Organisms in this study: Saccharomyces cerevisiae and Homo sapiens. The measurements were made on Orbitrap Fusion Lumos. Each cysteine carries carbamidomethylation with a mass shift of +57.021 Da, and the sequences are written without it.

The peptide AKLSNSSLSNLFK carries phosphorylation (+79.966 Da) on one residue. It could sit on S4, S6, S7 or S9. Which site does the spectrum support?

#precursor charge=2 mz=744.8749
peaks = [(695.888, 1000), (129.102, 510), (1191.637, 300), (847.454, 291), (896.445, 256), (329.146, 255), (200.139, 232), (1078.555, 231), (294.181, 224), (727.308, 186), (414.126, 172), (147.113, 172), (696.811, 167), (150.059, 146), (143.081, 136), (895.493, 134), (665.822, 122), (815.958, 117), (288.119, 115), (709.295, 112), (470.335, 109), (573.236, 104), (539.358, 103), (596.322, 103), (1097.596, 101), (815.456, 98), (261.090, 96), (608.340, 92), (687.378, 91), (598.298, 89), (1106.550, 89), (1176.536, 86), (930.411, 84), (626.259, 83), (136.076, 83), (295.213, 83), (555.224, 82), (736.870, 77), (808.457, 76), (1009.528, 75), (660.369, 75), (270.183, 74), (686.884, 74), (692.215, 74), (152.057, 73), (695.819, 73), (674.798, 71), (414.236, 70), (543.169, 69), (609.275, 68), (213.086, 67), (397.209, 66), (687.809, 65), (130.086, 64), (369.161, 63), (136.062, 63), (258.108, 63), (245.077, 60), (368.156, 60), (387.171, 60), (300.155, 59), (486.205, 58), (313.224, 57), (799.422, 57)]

The site that agrees with y8 at 895.493 and y9 at 1009.528 is S4 and not S6. Checked against y7 at 808.457, y8 at 895.493 and y9 at 1009.528: S4 fits, no fit for S7. y5 at 608.340, y7 at 808.457 and y8 at 895.493 will fit S4 but will not fit S9. The site is S4, that is, AKLS[Phospho]NSSLSNLFK.

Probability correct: 95%
Annotation: 147.113 [y1 +K]; 294.181 [y2 +F]; 608.340 [y5 +SNL]; 808.457 [y7 +SL]; 895.493 [y8 +S]; 1009.528 [y9 +N]; 1176.536 [y10 +S[Phospho]]; 200.139 [b2 +AK]; 313.224 [b3 +L]; 129.102 [y1-18]; 130.086 [y1-17]; 1078.555 [y10-98]; 1191.637 [y11-98]; 596.322 [y11-98^2+]; 660.369 [y12-98^2+]; 295.213 [b3-18]; 1097.596 [b11-98]; 695.888 [p-98^2+]